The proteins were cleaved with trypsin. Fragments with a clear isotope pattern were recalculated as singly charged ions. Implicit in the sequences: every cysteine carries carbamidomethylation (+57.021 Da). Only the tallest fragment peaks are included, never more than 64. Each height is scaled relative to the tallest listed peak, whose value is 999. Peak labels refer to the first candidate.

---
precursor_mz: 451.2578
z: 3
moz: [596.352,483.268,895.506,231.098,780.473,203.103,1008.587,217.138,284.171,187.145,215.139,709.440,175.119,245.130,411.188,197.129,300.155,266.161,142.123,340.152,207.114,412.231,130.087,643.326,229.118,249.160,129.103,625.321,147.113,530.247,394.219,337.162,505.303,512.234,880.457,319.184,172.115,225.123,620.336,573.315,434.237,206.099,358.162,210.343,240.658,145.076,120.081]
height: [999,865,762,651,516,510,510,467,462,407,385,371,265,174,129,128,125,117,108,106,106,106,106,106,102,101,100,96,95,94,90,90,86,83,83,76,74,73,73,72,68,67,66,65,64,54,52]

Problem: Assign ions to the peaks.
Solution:
y1 +K: 147.11
y2 +H: 284.17
y3 +Q: 412.23
y4 +A: 483.27
y5 +I: 596.35
y6 +L: 709.44
y7 +A: 780.47
y8 +D: 895.51
y9 +L: 1008.59
b2 +IT: 215.14
b6: 643.33
y1-H2O: 129.10
y1-NH3: 130.09
y2-H2O: 266.16
y3-H2O: 394.22
b2-H2O: 197.13
b6-H2O: 625.32
a2: 187.15
internal TE-CO: 203.10
internal LD: 229.12
internal TE: 231.10
internal LDA: 300.16
internal AQH: 337.16
internal ELD-H2O: 340.15
internal ELD: 358.16

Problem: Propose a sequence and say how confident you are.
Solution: ITELDALIAQHK
How sure: 0.99
Runners-up: nothing close

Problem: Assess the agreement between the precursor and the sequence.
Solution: Computed m/z 451.2575, giving +0.6 ppm error.

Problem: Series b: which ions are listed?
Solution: b2 and b6.

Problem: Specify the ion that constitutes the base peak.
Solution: Identity of m/z 596.352: y5 - the last 5 residues (IAQHK), charge 1+.

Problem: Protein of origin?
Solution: Golgin subfamily A member 1 isoform X1 (LOC113501236, A0A7E5WBM3, Trichoplusia ni), residues 461 to 472.